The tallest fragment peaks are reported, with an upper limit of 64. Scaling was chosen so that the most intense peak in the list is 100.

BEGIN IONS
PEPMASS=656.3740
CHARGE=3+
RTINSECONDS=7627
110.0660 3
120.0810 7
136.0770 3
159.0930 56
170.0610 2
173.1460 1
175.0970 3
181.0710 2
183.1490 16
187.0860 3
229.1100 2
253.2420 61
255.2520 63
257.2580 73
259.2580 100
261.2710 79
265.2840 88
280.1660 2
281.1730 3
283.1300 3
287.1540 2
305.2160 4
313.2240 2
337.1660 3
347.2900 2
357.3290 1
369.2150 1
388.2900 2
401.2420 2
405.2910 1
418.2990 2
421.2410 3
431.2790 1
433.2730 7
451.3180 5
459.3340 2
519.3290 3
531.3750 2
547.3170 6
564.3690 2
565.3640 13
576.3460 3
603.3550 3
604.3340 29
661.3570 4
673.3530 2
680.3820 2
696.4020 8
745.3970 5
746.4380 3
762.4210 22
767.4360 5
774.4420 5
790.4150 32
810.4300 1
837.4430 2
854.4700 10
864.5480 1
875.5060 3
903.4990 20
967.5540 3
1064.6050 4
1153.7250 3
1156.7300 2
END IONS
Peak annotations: 451.3180 = y1 | 565.3640 = y2 | 696.4020 = y3 | 767.4360 = y4 | 854.4700 = y5 | 967.5540 = y6 | 1064.6050 = y7 | 433.2730 = b1 | 547.3170 = b2 | 604.3340 = b3 | 790.4150 = b4 | 903.4990 = b5 | 837.4430 = y5-17 | 576.3460 = a3 | 762.4210 = a4 | 875.5060 = a5 | 369.2150 = internal PISA | 159.0930 = imm(W) | 305.2160 = intact tag
Peptide: (+304.21)-QNGWLPISAMNK(+304.21)
Conf.: near certain
Modifications: a TMTpro tag on the N-terminus and a TMTpro tag on K12
Chemical formula: C76[13C]14H145N19[15N]4O23S
Calculated mass: 1966.0955 Da
Precursor mass error: +2.3 ppm
Matched intensity: 29%
Cleavages seen: 11 of 11
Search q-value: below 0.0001
Precursor neutral mass: 1966.100 Da
Residues whose order the peaks leave open: none

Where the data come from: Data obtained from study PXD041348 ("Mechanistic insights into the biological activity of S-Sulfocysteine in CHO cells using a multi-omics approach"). The analysed material came from Cricetulus griseus. Sample details: run type: fraction series; strain: CHO-K1 GS; material: cells; extract: tryptic peptides, high pH reversed-phase fraction; fraction: fraction 4. Enzyme: trypsin. The data come from timsTOF Pro.